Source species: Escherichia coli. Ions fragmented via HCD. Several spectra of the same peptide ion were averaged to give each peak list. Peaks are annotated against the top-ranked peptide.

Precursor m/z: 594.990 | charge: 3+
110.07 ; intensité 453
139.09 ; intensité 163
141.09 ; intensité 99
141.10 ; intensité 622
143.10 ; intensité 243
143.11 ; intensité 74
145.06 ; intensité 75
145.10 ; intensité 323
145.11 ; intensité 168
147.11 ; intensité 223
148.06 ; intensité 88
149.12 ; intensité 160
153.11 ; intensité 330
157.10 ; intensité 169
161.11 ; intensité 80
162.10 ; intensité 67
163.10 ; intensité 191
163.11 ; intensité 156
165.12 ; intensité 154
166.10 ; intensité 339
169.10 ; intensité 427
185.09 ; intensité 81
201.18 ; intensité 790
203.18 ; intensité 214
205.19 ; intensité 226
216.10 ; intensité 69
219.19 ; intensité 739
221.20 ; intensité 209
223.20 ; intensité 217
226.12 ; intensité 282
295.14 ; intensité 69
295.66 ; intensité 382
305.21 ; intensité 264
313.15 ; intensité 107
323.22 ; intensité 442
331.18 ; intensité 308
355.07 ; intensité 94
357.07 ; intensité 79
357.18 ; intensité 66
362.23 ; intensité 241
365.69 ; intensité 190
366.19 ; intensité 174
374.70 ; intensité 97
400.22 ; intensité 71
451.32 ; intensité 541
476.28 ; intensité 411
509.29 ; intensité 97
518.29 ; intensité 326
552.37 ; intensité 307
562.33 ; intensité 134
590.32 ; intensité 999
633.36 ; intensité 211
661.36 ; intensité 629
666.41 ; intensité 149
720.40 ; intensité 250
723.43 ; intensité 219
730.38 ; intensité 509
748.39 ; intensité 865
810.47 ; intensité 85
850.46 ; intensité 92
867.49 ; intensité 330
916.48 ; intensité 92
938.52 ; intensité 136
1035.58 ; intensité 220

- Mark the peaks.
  [(451.32, "y1 +K[iTRAQ8plex]"), (552.37, "y2 +T"), (666.41, "y3 +N"), (723.43, "y4 +G"), (810.47, "y5 +S"), (867.49, "y6 +G"), (938.52, "y7 +A"), (1035.58, "y8 +P"), (518.29, "y8 2+"), (362.23, "b1 +[iTRAQ8plex]-G"), (476.28, "b2 +N"), (590.32, "b3 +N"), (661.36, "b4 +A"), (748.39, "b5 +S"), (916.48, "b7 +PA"), (850.46, "y6-NH3"), (509.29, "y8-H2O 2+"), (730.38, "b5-H2O"), (562.33, "a3"), (633.36, "a4"), (720.40, "a5"), (216.10, "internal AGS"), (226.12, "internal PAG"), (313.15, "internal SPAG"), (305.21, "intact tag")]

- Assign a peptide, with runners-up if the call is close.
  [iTRAQ8plex]-GNNASPAGSGNTK[iTRAQ8plex] 0.99

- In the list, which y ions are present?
  y1, y2, y3, y4, y5, y6, y7 and y8.

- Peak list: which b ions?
  b1, b2, b3, b4, b5 and b7.